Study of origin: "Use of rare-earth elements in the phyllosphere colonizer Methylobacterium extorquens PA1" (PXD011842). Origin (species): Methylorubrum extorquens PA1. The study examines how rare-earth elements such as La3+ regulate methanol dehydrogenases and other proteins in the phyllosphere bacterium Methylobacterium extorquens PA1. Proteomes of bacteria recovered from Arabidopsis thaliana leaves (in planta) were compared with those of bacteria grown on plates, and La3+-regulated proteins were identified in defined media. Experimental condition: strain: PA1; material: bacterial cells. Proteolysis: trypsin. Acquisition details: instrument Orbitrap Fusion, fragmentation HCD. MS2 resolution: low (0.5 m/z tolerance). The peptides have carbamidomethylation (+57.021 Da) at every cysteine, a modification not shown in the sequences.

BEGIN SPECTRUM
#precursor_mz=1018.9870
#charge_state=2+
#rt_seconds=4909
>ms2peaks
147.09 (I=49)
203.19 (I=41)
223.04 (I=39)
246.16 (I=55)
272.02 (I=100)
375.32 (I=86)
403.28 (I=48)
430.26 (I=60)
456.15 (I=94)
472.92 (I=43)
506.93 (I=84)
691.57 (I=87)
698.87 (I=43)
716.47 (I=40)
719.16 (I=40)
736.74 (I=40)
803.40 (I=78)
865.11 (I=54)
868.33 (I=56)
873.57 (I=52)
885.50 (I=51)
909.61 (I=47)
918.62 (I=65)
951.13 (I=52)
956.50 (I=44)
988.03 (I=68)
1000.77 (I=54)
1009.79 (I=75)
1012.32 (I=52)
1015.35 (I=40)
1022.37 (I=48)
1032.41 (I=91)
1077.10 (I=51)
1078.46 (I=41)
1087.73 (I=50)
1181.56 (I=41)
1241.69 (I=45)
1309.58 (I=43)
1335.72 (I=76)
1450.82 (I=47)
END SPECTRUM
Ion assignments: 246.16 (y2 +AR), 803.40 (y7), 918.62 (y8 +D), 1078.46 (y9 +C), 1335.72 (y12 +GTV), 1450.82 (y13 +D), 272.02 (b3 +TVA), 403.28 (b4 +M), 1009.79 (parent-18^2+)
Candidates:
* TVAMALDGTVCDLDDTIAR | 90%
Monoisotopic mass: 2035.9554 Da
Mass error: +2.0 ppm
Explained intensity: 26%
Bonds covered: 8 of 18
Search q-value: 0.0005
Precursor neutral mass: 2035.959 Da
Order not shown by the fragments: T1-A3, A5-L6, G8-V10, L13-I17, A18-R19